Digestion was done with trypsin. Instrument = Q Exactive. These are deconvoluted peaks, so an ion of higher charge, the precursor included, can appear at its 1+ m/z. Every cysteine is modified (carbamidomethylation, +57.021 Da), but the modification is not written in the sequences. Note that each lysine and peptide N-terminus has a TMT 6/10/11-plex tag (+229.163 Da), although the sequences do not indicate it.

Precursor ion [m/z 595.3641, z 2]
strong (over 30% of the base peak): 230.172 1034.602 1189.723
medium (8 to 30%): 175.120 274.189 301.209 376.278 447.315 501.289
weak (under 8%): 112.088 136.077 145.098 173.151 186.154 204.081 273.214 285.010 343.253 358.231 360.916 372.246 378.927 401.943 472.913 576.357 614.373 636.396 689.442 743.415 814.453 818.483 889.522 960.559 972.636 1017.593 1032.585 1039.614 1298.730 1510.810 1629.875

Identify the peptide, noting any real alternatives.
AAELEAK
Confidence: 0.99

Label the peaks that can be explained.
precursor (1189.723), whole tag (230.172), y1 (376.278), b3 (501.289), y2 (447.315), b1 (301.209), b5 (743.415), a1 (273.214), b2 (372.246), y6 (889.522), b4 (614.373), y3 (576.357), y4 (689.442), b6 (814.453), y5 (818.483)

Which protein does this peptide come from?
Probable ATP-binding protein YbiT (H16_A1921, Q0KAE9), residues 116 to 122.

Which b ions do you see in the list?
b1, b2, b3, b4, b5 and b6.

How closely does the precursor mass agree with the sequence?
Theory gives m/z 595.3633; the error is then +1.4 ppm.

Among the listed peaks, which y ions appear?
y1, y2, y3, y4, y5 and y6.